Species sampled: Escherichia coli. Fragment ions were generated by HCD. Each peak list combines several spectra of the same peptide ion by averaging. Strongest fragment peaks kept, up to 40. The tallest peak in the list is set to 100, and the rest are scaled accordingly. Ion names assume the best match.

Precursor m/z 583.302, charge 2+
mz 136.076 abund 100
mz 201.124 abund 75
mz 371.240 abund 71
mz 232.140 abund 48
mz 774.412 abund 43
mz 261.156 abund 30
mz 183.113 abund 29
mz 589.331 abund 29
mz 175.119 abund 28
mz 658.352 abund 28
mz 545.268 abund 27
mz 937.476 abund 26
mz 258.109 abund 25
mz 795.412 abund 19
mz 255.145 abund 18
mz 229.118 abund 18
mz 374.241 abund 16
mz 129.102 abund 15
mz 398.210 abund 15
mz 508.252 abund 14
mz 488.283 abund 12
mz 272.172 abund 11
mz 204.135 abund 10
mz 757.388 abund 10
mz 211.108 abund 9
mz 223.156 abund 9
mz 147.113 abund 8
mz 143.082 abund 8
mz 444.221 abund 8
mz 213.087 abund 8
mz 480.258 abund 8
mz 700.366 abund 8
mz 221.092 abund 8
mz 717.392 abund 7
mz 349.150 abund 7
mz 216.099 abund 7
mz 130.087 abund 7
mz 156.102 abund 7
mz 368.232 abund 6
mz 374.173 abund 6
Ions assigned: b2 at 143.082 | y1 at 175.119 | y2 at 232.140 | b3 at 258.109 | y7²⁺ at 398.210 | y4 at 444.221 | a5 at 480.258 | b5 at 508.252 | y5 at 545.268 | y6 at 658.352 | y7 at 795.412
Leading candidate: AADIHITPDGR
Certainty: almost certain
Lower-ranked matches: none close
Modified residues: none | Theoretical neutral mass: 1164.5887 Da | Share of listed intensity explained: 27% | Backbone bonds with an ion: 8 of 10 | Species: Escherichia coli